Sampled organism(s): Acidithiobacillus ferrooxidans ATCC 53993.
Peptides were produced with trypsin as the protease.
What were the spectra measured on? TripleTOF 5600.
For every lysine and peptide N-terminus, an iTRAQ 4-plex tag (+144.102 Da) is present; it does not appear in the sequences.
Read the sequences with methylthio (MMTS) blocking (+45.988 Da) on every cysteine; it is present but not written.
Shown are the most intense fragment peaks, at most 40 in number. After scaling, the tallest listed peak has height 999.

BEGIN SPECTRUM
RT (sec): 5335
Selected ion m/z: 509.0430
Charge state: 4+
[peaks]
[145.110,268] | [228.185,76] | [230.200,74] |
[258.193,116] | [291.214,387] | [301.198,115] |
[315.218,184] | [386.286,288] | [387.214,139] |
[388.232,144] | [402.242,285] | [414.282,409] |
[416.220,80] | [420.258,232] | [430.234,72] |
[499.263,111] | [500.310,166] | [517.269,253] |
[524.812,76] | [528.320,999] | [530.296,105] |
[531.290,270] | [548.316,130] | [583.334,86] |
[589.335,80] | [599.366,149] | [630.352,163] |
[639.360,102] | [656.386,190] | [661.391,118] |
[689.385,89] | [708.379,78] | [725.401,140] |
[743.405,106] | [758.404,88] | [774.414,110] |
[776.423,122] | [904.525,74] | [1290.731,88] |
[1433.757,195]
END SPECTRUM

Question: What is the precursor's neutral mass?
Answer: 2032.143 Da, from (m/z − 1.00728) × 4.

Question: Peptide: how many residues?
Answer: 15 residues long.

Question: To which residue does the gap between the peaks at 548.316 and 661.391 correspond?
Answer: Difference 113.075, in line with leucine or isoleucine (L/I) (residue mass 113.084).

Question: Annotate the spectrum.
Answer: intact tag (145.110) | a1 (230.200) | b1 (258.193) | y1 (291.214) | b2 (315.218) | a3 (386.286) | internal KD (388.232) | y2-H2O (402.242) | b3 (414.282) | y2 (420.258) | internal EKD-H2O (499.263) | internal EKD (517.269) | y6++ (524.812) | b4 (528.320) | y3-H2O (530.296) | y3-NH3 (531.290) | y3 (548.316) | y7++ (589.335) | b5 (599.366) | internal LEKD (630.352) | b6-NH3 (639.360) | b6 (656.386) | y4 (661.391) | y9++ (689.385) | b7-H2O (725.401) | b7 (743.405) | y5-H2O (758.404) | y5 (776.423) | y8 (1290.731)

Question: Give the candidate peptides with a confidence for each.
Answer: IGVNAGSLEKDIQEK [very strong, 99%]

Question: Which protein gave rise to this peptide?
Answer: 4-hydroxy-3-methylbut-2-en-1-yl diphosphate synthase (flavodoxin) (ispG, B5EJF3), residues 134 to 148.